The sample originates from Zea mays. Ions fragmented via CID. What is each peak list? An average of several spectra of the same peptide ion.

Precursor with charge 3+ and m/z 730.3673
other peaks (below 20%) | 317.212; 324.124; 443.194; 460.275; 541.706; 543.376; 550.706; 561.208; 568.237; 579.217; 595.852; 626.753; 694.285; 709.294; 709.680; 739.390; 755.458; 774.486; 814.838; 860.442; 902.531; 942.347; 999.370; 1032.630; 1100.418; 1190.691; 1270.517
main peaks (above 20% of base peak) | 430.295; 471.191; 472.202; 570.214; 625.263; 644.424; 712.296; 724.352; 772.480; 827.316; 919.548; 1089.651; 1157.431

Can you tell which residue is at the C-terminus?
Lysine, K.

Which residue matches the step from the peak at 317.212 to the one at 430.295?
The separation is 113.083, consistent with leucine or isoleucine (L/I) at residue mass 113.084.

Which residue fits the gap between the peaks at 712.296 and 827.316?
Here the gap is 115.020, a match for asparagine (N) with deamidation with its residue mass of 115.027.

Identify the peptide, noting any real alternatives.
HADFPGSN(deam)N(deam)GTGLFQTIIGLK
Confidence: 99%

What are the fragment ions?
317.212 y3, 430.295 y4, 543.376 y5, 644.424 y6, 772.480 y7, 919.548 y8, 460.275 y8++, 1032.630 y9, 1089.651 y10, 1190.691 y11, 595.852 y11++, 739.390 y14++, 324.124 b3, 471.191 b4, 568.237 b5, 625.263 b6, 712.296 b7, 827.316 b8, 942.347 b9, 999.370 b10, 1100.418 b11, 550.706 b11++, 1157.431 b12, 579.217 b12++, 1270.517 b13, 709.294 b14++, 755.458 y7-NH3, 902.531 y8-NH3, 694.285 b7-H2O, 541.706 b11-H2O++, 570.214 b12-H2O++, 626.753 b13-H2O++, 814.838 b16-H2O++, 443.194 a4, 724.352 precursor-H2O+++